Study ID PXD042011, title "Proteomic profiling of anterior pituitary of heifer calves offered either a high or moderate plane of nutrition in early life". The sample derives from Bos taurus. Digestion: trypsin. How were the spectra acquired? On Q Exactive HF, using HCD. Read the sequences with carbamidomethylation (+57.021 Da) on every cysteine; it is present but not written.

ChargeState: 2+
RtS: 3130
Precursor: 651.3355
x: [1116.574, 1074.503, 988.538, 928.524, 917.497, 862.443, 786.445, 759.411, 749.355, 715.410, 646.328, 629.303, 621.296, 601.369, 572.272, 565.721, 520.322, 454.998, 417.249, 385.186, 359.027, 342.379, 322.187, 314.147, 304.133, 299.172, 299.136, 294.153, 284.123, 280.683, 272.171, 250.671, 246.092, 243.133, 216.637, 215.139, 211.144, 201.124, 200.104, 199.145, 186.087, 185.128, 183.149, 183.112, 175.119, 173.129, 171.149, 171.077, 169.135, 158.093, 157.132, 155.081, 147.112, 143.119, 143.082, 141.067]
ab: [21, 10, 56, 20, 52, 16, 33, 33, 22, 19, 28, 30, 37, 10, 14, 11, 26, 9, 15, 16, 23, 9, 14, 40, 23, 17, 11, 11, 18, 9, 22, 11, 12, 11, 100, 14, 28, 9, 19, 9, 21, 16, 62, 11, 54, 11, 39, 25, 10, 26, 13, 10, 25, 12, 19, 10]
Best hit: NAQAMANALLER
Confidence in the match: confident, 99%
Monoisotopic mass: 1300.6558 Da; Mass error: +0.5 ppm; Taxon: Bos taurus; Precursor neutral mass: 1300.656 Da; Order not shown by the fragments: N1-A2, A8-L9, L10-E11
Ions assigned:
mz,ion
158.09,a2
175.12,y1
186.09,b2
299.17,internal NAL
314.15,b3
385.19,b4
417.25,y3
601.37,y5
715.41,y6
786.45,y7
917.50,y8
988.54,y9
1116.57,y10